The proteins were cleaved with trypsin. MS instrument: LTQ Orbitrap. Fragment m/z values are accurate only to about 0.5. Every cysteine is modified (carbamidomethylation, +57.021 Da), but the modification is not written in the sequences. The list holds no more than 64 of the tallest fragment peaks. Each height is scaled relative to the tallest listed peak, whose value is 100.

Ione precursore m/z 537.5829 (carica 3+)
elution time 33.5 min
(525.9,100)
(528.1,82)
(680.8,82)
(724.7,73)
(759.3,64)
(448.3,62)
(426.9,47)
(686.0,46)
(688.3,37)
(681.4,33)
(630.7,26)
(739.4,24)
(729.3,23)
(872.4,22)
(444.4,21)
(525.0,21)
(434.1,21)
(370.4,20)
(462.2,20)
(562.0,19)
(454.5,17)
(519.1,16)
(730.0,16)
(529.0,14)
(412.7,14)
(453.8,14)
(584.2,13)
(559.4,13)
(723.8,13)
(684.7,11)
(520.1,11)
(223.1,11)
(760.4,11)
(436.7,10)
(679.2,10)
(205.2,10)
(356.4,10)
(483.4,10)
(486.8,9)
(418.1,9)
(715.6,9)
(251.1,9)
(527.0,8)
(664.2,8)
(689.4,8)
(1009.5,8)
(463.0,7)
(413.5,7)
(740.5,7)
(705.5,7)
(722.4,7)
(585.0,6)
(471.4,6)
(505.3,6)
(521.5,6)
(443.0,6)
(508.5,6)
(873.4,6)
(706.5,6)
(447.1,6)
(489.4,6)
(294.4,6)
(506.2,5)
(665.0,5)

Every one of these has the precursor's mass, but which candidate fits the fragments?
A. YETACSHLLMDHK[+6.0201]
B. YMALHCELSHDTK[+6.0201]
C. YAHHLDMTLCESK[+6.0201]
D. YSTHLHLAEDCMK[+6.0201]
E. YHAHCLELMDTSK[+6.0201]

Final answer: D, YSTHLHLAEDCMK[+6.0201].

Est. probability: 99%
Fragment annotation: a2 at 223.1, b2 at 251.1, b6++ at 370.4, b7++ at 426.9, y7++ at 436.7, y3 at 444.4, y11+++ at 454.5, b8++ at 462.2, y12+++ at 483.4, y8++ at 505.3, y4 at 559.4, y9++ at 562.0, b10++ or b5-H2O at 584.2, y10++ at 630.7, b11++ at 664.2, y11++ at 680.8, y5 at 688.3, y5 isotope at 689.4, y12++ at 724.7, b12++ at 730.0, b6 at 739.4, b6 isotope at 740.5, y6 at 759.3, y6 isotope at 760.4, y7 at 872.4, y7 isotope at 873.4, y8 at 1009.5